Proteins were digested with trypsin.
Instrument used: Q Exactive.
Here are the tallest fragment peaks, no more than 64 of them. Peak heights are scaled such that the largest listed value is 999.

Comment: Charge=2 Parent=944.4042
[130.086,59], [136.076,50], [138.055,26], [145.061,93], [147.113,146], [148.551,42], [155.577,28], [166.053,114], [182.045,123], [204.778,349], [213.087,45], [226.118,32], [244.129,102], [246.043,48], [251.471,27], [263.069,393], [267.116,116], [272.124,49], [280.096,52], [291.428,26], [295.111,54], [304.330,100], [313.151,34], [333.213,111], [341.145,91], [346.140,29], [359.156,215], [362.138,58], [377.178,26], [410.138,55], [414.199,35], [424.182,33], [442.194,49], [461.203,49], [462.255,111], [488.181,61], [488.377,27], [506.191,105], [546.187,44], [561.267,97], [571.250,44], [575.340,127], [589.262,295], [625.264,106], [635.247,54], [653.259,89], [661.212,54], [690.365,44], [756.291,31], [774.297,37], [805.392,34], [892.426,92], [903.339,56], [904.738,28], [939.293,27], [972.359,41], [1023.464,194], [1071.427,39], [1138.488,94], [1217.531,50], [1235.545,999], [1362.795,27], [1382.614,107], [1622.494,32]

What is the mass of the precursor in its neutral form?
It comes to 1886.794 Da, via (m/z − 1.00728) × 2.

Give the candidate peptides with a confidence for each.
SGVDM[Oxidation]FPDMSDDLESVK
Confidence: 99%

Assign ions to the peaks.
m/z 1235.545: y11
m/z 263.069: internal DM[Oxidation]
m/z 589.262: b6-CH4SO
m/z 359.156: b4
m/z 1023.464: y9
m/z 147.113: y1
m/z 575.340: y5
m/z 267.116: internal M[Oxidation]F-CO
m/z 333.213: y3
m/z 462.255: y4
m/z 1382.614: y12
m/z 625.264: a6
m/z 506.191: b5
m/z 244.129: b3
m/z 1138.488: y10
m/z 145.061: b2
m/z 892.426: y8
m/z 341.145: b4-H2O
m/z 653.259: b6
m/z 488.181: b5-H2O
m/z 130.086: y1-NH3
m/z 362.138: internal VDM[Oxidation]
m/z 410.138: internal DM[Oxidation]F
m/z 661.212: internal PDMSDD
m/z 635.247: b6-H2O
m/z 295.111: internal M[Oxidation]F
m/z 1217.531: y11-H2O
m/z 442.194: b5-CH4SO
m/z 272.124: internal GVD
m/z 213.087: internal PD
m/z 546.187: internal PDMSD
m/z 690.365: y6
m/z 805.392: y7
m/z 226.118: b3-H2O

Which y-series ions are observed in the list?
y1, y3, y4, y5, y6, y7, y8, y9, y10, y11 and y12.

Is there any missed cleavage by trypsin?
There are none.